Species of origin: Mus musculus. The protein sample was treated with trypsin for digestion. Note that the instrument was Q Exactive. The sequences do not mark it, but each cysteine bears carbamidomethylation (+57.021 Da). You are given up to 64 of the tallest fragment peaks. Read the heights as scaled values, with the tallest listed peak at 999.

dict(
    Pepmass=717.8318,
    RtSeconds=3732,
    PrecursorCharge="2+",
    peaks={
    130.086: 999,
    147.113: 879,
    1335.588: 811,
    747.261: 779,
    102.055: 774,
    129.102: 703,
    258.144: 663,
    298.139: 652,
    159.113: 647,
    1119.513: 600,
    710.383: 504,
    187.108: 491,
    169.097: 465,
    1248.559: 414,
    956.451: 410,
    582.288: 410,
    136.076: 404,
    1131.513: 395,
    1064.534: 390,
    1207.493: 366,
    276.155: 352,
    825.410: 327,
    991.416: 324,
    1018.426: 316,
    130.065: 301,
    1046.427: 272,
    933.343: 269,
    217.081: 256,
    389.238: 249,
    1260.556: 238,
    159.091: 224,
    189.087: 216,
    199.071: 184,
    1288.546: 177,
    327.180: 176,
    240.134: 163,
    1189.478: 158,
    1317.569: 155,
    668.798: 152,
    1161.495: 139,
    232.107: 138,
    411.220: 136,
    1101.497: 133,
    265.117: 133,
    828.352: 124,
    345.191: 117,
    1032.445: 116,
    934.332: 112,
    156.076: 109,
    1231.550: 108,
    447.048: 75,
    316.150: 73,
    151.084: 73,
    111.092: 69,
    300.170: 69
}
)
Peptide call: VSEYMDWILEK and a sodium ion in place of a proton (+21.982 Da), position not fixed by the fragments, fairly confident
Protein match: Plasma kallikrein (Klkb1, P26262) | Location: 614-624 | Protein's organism: Mus musculus | Precursor neutral mass: 1433.649 Da
Matched peaks: 130.086 (y1-NH3), 147.113 (y1), 1335.588 (y10), 747.261 (b6), 102.055 (immonium E), 129.102 (y1-H2O), 258.144 (y2-H2O), 298.139 (b3-H2O), 159.113 (a2), 1119.513 (y8), 187.108 (b2), 169.097 (b2-H2O), 1248.559 (y9), 956.451 (y7), 136.076 (immonium Y), 276.155 (y2), 825.410 (y6), 1018.426 (a8), 1046.427 (b8), 933.343 (b7), 217.081 (internal SE), 389.238 (y3), 1260.556 (a10), 159.091 (immonium W), 189.087 (internal SE-CO), 199.071 (internal SE-H2O), 1288.546 (b10), 1317.569 (y10-H2O), 1101.497 (y8-H2O), 316.150 (b3), 300.170 (internal WI)